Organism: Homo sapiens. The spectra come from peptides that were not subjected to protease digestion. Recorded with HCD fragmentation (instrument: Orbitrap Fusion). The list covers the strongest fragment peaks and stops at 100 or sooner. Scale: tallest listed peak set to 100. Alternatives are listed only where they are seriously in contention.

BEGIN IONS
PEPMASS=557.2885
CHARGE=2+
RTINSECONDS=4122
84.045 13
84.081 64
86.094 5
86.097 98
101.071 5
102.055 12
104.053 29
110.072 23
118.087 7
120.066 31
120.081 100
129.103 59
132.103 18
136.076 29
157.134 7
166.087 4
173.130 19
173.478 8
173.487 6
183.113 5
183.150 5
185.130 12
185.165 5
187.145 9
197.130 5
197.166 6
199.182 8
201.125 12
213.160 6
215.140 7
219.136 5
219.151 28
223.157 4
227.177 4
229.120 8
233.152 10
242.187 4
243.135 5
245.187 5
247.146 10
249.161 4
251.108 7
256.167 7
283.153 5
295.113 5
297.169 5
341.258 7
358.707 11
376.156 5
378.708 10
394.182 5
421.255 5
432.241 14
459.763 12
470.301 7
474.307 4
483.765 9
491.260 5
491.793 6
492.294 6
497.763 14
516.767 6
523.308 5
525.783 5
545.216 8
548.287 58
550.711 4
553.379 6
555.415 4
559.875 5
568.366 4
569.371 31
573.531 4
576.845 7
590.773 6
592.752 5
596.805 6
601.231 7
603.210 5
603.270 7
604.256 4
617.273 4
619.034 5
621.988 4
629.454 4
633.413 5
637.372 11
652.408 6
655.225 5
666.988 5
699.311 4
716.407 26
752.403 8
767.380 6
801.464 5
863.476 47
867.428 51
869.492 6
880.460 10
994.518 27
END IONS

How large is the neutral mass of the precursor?
Result 1112.562 Da; calc: (m/z − 1.00728) × 2.

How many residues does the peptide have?
Its length is 9 residues.

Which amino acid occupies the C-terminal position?
T (threonine).

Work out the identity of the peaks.
120.066	y1
251.108	y2
545.216	y4
242.187	b2
341.258	b3
470.301	b4
569.371	b5
716.407	b6
358.707	b6++
863.476	b7
432.241	b7++
994.518	b8
497.763	b8++
102.055	y1-H2O
652.408	b6-CH4SO
548.287	p-H2O++
185.165	int. LV-CO
201.125	int. VE-CO
213.160	int. LV
229.120	int. VE
295.113	int. M(+15.99)F
376.156	int. EVM(+15.99)
394.182	int. VM(+15.99)F
84.045	immonium E-H2O
84.081	immonium K-NH3
86.097	immonium L/I
104.053	immonium M
120.081	immonium F

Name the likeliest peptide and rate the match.
KLVEVM(+15.99)FMT
Match probability: 99%

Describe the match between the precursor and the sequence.
The m/z calculates to 557.2878, so the error is +1.3 ppm.

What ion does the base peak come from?
The ion at m/z 120.081 is immonium F, corresponding to the immonium ion of phenylalanine.

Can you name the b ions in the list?
b2, b3, b4, b5, b6, b7 and b8.

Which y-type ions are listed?
y1, y2 and y4.